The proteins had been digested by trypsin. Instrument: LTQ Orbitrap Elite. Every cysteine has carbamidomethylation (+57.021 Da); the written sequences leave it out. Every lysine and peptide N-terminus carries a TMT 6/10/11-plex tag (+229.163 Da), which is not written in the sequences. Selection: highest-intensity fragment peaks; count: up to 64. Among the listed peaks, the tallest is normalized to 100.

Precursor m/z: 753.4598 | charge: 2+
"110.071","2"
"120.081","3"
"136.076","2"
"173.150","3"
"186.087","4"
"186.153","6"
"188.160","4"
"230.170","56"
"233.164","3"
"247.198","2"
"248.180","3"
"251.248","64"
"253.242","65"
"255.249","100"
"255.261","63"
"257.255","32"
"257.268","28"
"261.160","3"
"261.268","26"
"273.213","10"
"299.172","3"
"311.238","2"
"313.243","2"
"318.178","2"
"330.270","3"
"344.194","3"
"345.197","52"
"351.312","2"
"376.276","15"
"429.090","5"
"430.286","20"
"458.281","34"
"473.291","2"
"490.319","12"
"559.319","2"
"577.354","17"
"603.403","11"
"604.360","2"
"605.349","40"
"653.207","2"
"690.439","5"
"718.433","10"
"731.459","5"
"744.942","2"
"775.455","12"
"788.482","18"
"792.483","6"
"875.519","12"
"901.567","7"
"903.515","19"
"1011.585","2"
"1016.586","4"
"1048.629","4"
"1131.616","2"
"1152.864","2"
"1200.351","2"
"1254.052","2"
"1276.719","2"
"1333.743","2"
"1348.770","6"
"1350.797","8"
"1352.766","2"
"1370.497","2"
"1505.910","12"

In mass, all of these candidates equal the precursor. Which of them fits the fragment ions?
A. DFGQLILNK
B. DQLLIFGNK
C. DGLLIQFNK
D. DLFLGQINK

Answer: D
Ion types: b and y; matched: 6 for A, 4 for B, 4 for C and 13 for D.

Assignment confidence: 0.99
Ions assigned:
y1	376.276
y2	490.319
y3	603.403
y4	731.459
y5	788.482
y6	901.567
y7	1048.629
b1	345.197
b2	458.281
b3	605.349
b4	718.433
b5	775.455
b6	903.515
y2-NH3	473.291
a2	430.286
a3	577.354
a4	690.439
a6	875.519
precursor-NH3²⁺	744.942
precursor	1505.910
internal LGQ	299.172
imm F	120.081
intact tag	230.170